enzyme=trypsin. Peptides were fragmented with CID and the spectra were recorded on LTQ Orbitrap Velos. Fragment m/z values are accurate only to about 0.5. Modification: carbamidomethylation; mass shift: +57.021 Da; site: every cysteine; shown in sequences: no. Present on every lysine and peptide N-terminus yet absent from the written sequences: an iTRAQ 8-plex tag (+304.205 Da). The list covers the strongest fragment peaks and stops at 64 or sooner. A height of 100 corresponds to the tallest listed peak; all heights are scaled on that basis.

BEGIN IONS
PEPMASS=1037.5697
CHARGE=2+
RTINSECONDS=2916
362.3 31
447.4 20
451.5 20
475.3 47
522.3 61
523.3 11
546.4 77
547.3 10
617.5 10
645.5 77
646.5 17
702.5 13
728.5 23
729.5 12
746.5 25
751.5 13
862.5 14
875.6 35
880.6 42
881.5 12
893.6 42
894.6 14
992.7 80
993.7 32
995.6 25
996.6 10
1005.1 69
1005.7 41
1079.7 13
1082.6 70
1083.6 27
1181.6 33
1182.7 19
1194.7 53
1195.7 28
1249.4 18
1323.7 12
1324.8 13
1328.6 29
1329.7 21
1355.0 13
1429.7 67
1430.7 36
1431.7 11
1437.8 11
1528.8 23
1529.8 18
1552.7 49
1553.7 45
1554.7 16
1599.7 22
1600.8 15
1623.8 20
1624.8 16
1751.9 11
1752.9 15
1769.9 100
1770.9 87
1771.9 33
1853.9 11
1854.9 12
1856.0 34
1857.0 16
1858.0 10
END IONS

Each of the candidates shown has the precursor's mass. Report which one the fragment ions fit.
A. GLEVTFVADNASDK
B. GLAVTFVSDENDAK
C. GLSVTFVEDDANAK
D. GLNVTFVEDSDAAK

B = GLAVTFVSDENDAK.

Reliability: 0.99
Identified fragments: 362.3 b1; 447.4 a2; 451.5 y1; 475.3 b2; 522.3 y2; 523.3 y2 isotope; 546.4 b3; 547.3 b3 isotope; 617.5 a4; 645.5 b4; 646.5 b4 isotope; 728.5 b5-18; 729.5 b5-18 isotope; 746.5 b5; 751.5 y4; 862.5 y5-18; 875.6 b6-18; 880.6 y5; 881.5 y5 isotope; 893.6 b6; 894.6 b6 isotope; 992.7 b7; 993.7 b7 isotope; 995.6 y6; 996.6 y6 isotope; 1079.7 b8; 1082.6 y7; 1083.6 y7 isotope; 1181.6 y8; 1182.7 y8 isotope; 1194.7 b9; 1195.7 b9 isotope; 1323.7 b10; 1328.6 y9; 1329.7 y9 isotope; 1429.7 y10; 1430.7 y10 isotope; 1437.8 b11; 1528.8 y11; 1529.8 y11 isotope; 1552.7 b12; 1553.7 b12 isotope; 1599.7 y12; 1600.8 y12 isotope; 1623.8 b13; 1624.8 b13 isotope